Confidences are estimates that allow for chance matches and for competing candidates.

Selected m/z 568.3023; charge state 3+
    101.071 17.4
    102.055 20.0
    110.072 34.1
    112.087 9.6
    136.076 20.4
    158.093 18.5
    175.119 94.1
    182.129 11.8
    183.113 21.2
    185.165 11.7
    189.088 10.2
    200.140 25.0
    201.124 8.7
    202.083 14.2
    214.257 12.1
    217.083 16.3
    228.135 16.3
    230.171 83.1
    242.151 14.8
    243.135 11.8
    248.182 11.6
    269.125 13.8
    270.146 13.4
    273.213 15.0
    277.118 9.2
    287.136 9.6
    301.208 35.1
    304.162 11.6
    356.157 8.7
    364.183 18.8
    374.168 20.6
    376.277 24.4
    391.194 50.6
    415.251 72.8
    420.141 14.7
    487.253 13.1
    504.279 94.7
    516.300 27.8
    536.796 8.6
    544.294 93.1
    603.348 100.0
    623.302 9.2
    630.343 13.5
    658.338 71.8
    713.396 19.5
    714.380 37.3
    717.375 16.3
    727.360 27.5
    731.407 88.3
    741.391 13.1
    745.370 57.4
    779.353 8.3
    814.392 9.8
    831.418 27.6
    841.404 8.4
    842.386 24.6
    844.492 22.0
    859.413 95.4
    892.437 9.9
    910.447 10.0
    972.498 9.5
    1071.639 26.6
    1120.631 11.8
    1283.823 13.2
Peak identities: y(1) +R at 175.119, y(2) +E at 304.162, y(3) +S at 391.194, y(4) +L at 504.279, y(5) +V at 603.348, y(6) +Q at 731.407, y(7) +I at 844.492, b(1) +[+229.1629]-A at 301.208, b(2) +N at 415.251, b(3) +E at 544.294, b(4) +N at 658.338, b(5) +S at 745.370, b(6) +N at 859.413, b(7) +I at 972.498, y(1)-NH3 at 158.093, y(2)-NH3 at 287.136, y(3)-NH3 at 374.168, y(4)-NH3 at 487.253, y(6)-H2O at 713.396, y(6)-NH3 at 714.380, b(5)-H2O at 727.360, b(6)-H2O at 841.404, b(6)-NH3 at 842.386, a(1) at 273.213, a(3) at 516.300, a(4) at 630.343, a(5) at 717.375, a(6) at 831.418, internal-LS-H2O at 183.113, internal-SE-CO at 189.088, internal-NI-CO at 200.140, internal-LS at 201.124, internal-NS at 202.083, internal-SE at 217.083, internal-NI at 228.135, internal-IQ at 242.151, Imm-Q at 101.071, Imm-E at 102.055, Imm-R-NH3 at 112.087, whole tag at 230.171
Possible sequences:
* [+229.1629]-ANENSNIQVLSER [high]
Modified residues: a TMT 6/10/11-plex tag on the N-terminus
Calculated monoisotopic mass: 1701.8849 Da
Precursor error: +0.1 ppm
Matched intensity: 81%
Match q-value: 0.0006
From protein: Pre-mRNA 3'-end-processing factor FIP1 (FIP1L1, Q6UN15)
Protein positions: 332-344
Order not fixed by the main ion series: none

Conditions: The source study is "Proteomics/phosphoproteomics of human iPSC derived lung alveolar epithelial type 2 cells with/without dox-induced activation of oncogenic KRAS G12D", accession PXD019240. organism=Homo sapiens. Sample conditions: strain: iPSC line with NKX2-1 GFP and SFTPC tdTomato reporters; material: iPSC-derived alveolar epithelial type 2 cells; genotype: doxycycline-inducible KRAS G12D in AAVS1; extract: whole proteome; tmt mix: doxycycline vs vehicle. Protease used: trypsin. The instrument used was Q Exactive HF-X. Multiply charged fragments may be listed at their singly charged m/z, since the data were charge-deconvoluted.